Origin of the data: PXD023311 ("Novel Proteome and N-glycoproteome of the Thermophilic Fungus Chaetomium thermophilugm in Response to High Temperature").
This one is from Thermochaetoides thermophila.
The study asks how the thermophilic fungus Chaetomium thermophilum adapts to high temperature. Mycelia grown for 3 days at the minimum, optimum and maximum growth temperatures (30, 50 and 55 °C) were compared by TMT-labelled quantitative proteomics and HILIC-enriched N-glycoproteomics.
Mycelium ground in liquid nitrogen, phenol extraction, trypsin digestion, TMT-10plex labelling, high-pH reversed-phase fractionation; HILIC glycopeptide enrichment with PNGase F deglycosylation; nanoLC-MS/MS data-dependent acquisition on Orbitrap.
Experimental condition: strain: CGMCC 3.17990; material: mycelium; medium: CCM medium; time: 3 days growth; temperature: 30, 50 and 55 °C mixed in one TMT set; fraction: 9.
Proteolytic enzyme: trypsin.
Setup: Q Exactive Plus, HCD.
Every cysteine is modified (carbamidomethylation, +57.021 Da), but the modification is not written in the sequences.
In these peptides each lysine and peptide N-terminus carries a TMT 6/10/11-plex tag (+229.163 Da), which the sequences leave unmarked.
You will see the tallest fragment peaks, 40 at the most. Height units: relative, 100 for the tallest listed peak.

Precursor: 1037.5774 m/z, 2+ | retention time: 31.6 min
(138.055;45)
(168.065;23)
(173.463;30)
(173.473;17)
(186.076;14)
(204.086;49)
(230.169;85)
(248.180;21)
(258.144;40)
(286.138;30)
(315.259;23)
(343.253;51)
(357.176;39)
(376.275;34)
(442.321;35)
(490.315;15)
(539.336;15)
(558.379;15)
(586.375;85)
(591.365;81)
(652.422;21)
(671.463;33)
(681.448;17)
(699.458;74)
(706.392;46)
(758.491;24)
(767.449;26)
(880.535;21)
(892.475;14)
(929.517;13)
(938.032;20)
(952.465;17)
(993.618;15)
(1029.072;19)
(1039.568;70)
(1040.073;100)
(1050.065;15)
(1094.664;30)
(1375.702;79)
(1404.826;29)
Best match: LVGSIPELGSWN(deam)TNK, high
Mods: deamidation on N12
Precursor mass error: -5.3 ppm
Intensity explained: 52%
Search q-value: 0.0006
Source protein: Glucoamylase (CTHT_0002240, G0RZA2)
Position in protein: 583-597
Species: Chaetomium thermophilum
Neutral mass: 2073.140 Da
Assignments: 230.169 tag ion, 258.144 GSI internal, 315.259 a(1), 343.253 b(1), 376.275 y(1), 442.321 b(2), 490.315 y(2), 558.379 a(4), 586.375 b(4), 591.365 y(3), 671.463 a(5), 681.448 b(5)-H2O, 699.458 b(5), 706.392 y(4), 892.475 y(5), 1029.072 precursor-NH3++, 1375.702 y(10)